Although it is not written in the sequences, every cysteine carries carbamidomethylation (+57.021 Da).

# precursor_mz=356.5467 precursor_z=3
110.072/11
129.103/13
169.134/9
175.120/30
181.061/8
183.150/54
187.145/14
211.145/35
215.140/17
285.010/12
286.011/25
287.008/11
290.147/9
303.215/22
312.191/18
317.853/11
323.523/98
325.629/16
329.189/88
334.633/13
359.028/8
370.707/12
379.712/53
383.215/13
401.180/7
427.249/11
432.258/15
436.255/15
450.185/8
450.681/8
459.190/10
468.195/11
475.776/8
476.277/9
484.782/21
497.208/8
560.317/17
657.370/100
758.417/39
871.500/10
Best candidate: VPLTPQEKR - very high
Intensity explained: 78%
Backbone bonds with an ion: 8 of 8
Species: Homo sapiens
Measured neutral mass: 1066.618 Da
Order taken from the database: none
Ions assigned:
m/z 169.134: a2
m/z 175.120: y1
m/z 183.150: internal PL-CO
m/z 187.145: internal LT-CO
m/z 211.145: internal PL
m/z 215.140: internal LT
m/z 303.215: y2
m/z 312.191: internal PLT
m/z 323.523: y8+++
m/z 329.189: y5++
m/z 370.707: y6-H2O++
m/z 379.712: y6++
m/z 427.249: y7-H2O++
m/z 432.258: y3
m/z 436.255: y7++
m/z 475.776: y8-H2O++
m/z 476.277: y8-H2O++ 13C
m/z 484.782: y8++
m/z 560.317: y4
m/z 657.370: y5
m/z 758.417: y6
m/z 871.500: y7

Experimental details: In terms of species, the sample is from Homo sapiens. Digested with trypsin. Acquired with HCD fragmentation.